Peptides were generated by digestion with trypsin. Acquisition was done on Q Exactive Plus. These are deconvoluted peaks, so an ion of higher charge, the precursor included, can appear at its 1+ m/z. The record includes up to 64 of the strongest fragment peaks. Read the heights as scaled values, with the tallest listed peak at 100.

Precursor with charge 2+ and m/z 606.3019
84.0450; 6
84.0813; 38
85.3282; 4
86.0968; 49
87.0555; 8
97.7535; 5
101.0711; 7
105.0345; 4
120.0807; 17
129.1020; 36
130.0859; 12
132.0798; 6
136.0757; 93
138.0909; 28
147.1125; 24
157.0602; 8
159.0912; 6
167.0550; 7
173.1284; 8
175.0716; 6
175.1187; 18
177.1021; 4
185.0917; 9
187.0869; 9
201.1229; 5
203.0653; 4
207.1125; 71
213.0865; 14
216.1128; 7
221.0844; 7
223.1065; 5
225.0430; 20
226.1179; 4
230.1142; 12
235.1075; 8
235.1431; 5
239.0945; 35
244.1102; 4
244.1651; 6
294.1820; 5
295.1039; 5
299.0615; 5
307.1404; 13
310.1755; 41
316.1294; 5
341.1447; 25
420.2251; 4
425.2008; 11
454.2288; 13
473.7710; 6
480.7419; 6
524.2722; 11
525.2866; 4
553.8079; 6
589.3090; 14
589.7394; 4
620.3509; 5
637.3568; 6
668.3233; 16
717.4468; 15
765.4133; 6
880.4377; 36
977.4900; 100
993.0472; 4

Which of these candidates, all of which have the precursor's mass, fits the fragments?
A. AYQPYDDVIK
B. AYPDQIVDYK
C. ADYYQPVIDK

Answer: B (AYPDQIVDYK).

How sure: secure
Assignments:
147.11 y1
310.18 y2
425.20 y3
524.27 y4
637.36 y5
765.41 y6
880.44 y7
977.49 y8
235.11 b2
129.10 y1-H2O
130.09 y1-NH3
480.74 y8-NH3^2+
207.11 a2
185.09 int(PD-CO)
213.09 int(PD)
341.14 int(PDQ)
454.23 int(PDQI)
668.32 int(PDQIVD)
84.05 imm. Q-NH3
84.08 imm. K-NH3
86.10 imm. L/I
101.07 imm. Q
136.08 imm. Y